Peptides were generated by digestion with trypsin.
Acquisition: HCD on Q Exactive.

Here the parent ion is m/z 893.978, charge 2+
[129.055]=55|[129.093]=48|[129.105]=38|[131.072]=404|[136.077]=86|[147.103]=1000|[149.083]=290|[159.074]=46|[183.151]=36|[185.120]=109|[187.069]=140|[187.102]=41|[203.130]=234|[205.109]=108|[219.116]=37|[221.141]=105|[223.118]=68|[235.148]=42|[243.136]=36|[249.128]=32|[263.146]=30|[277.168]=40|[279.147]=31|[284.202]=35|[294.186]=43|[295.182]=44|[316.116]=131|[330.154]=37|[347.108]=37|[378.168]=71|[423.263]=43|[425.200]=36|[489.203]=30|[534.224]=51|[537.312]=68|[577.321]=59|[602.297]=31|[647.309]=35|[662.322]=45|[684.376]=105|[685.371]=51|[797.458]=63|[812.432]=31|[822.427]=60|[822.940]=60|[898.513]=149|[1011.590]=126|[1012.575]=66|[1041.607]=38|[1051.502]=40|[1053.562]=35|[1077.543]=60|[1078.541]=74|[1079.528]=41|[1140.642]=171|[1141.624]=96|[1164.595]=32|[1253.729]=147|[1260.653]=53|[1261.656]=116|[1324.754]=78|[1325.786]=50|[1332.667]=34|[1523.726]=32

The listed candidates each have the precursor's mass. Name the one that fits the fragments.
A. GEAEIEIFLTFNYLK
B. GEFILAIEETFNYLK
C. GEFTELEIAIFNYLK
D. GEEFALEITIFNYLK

Option D.

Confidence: very high, 99%
Assignments:
1140.642 → y(9)
898.513 → y(7)
1253.729 → y(10)
187.069 → b(2)
316.116 → b(3)
1011.590 → y(8)
684.376 → y(5)
136.077 → imm. Y
1324.754 → y(11)
537.312 → y(4)
797.458 → y(6)
534.224 → b(5)
159.074 → a(2)
423.263 → y(3)
647.309 → b(6)